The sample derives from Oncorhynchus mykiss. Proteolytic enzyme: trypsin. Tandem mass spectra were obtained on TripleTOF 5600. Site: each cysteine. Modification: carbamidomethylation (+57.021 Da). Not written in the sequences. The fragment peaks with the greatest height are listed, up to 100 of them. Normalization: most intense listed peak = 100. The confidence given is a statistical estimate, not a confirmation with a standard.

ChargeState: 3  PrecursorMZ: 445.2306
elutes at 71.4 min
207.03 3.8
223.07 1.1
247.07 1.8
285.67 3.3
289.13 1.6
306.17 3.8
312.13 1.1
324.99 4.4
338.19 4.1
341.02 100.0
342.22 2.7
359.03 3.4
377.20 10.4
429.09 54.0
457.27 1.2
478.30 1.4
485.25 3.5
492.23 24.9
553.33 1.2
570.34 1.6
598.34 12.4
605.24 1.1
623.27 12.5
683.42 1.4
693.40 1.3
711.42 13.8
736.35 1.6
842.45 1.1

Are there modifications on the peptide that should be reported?
The answer is no.

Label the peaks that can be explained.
{"y3": 377.20, "y4": 492.23, "y5": 623.27, "y6": 736.35, "b4": 485.25, "b5": 598.34, "b6": 711.42, "y2-NH3": 289.13, "a5": 570.34}

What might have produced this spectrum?
SLHFLLMDAMR
Reliability: very strong

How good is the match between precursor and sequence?
The expected m/z is 445.2300, making the error +1.3 ppm.

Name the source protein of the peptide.
NAD(P)(+)--arginine ADP-ribosyltransferase (GSONMT00006533001, A0A060WPM2), residues 125 to 135 (other genes whose proteins hold it: 3).

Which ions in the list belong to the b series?
b4, b5 and b6.

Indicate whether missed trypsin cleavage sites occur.
No missed cleavages.